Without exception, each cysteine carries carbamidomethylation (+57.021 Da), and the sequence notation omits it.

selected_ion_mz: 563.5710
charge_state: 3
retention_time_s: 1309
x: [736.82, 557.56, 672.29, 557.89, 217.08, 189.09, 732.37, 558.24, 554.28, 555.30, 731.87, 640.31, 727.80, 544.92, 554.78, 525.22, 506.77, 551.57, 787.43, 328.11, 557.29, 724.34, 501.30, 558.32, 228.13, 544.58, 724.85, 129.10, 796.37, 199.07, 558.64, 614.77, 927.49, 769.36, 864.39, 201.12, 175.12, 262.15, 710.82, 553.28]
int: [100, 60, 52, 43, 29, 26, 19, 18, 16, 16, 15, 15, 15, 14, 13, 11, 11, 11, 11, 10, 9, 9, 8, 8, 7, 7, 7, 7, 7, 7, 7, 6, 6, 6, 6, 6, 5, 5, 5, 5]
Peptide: DTEDEDKSESFMQK
Match probability: 90%
Modifications: none | Elemental formula: C68H105N17O31S | Mass error: +1.7 ppm | Matched intensity: 60% | Cleavages seen: 6 of 13
Assigned peaks:
  736.82 y12++
  557.56 precursor-H2O+++
  672.29 y11++
  557.89 precursor-NH3+++
  217.08 b2
  189.09 a2
  640.31 y5
  727.80 y12-H2O++
  328.11 b3-H2O
  129.10 y1-H2O
  199.07 b2-H2O
  614.77 y10++
  769.36 y6
  553.28 y4

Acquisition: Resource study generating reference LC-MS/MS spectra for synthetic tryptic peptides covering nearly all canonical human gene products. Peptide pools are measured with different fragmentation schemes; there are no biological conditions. Fragmentation | HCD. The sample consists of synthetic peptides.